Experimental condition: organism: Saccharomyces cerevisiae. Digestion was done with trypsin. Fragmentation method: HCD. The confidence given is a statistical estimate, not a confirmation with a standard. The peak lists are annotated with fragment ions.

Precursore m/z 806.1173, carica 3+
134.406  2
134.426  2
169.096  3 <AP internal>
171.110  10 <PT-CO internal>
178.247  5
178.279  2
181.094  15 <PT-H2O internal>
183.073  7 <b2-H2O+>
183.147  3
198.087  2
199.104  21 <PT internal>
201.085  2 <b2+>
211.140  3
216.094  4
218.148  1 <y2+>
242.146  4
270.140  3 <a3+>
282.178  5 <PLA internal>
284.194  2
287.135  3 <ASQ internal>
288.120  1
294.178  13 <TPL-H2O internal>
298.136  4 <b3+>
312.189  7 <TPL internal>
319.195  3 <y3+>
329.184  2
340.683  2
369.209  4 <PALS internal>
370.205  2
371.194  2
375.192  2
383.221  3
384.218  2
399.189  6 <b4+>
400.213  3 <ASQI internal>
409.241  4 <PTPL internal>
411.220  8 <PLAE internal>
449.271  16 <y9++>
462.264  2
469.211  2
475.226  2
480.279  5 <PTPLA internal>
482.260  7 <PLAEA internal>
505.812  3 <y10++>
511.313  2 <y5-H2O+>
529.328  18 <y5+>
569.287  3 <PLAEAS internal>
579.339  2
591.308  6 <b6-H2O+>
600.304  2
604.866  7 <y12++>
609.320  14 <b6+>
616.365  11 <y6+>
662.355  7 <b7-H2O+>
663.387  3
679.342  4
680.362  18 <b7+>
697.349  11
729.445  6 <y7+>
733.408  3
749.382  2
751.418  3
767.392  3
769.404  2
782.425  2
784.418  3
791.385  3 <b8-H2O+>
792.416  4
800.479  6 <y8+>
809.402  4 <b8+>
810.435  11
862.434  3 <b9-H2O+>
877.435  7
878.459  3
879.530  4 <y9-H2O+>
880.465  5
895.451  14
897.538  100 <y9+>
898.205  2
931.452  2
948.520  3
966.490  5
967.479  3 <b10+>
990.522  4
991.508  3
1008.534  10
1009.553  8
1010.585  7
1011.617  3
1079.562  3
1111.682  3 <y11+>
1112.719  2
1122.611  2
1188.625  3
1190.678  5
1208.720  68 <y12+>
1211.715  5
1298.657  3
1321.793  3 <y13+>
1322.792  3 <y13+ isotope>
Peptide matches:
* (+42.01)-SAPTPLAEASQIPTIPALSPLTAK (almost certain, 99%)
PTMs: acetylation on the N-terminus
Elemental formula: C109H182N26O35
Theoretical neutral mass: 2415.3261 Da
Precursor error: +1.6 ppm
Matched intensity: 68%
Backbone bonds with an ion: 18 of 23
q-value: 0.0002
Measured neutral mass: 2415.330 Da